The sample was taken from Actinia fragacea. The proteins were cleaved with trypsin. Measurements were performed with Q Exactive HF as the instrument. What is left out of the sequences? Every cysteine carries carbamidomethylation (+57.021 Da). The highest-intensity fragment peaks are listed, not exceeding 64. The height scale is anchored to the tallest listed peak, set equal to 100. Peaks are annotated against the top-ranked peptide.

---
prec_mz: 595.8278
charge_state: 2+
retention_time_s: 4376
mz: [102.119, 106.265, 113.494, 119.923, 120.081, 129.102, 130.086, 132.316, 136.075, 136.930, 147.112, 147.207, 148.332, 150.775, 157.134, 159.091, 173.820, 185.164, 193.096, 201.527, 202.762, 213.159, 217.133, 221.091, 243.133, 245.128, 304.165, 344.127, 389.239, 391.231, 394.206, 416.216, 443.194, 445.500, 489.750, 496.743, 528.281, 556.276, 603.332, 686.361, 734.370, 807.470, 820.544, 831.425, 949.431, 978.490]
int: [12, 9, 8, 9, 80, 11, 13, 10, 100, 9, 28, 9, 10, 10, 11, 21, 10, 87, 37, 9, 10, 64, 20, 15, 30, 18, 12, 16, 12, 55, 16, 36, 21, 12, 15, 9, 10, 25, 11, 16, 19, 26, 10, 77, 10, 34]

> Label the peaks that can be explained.
147.112 [y1 +K] | 389.239 [y3 +LE] | 603.332 [y5 +DV] | 734.370 [y6 +M] | 831.425 [y7 +P] | 416.216 [y7^2] | 978.490 [y8 +F] | 489.750 [y8^2] | 213.159 [b2 +LV] | 129.102 [y1-H2O] | 130.086 [y1-NH3] | 185.164 [a2] | 217.133 [FP-CO internal] | 243.133 [LE internal] | 245.128 [FP internal] | 344.127 [PMD internal] | 443.194 [PMDV internal] | 556.276 [PMDVL internal] | 120.081 [immonium F]

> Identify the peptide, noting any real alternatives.
LVFPMDVLEK, 0.99

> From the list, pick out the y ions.
y1, y3, y5, y6, y7 and y8.

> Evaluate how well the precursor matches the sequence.
The calculated m/z equals 595.8281; accordingly, the error equals -0.5 ppm.

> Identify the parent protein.
Minor histocompatibility antigen H13-like isoform X1 (LOC116287272, A0A6P8H2Y0, Actinia tenebrosa), residues 246 to 255.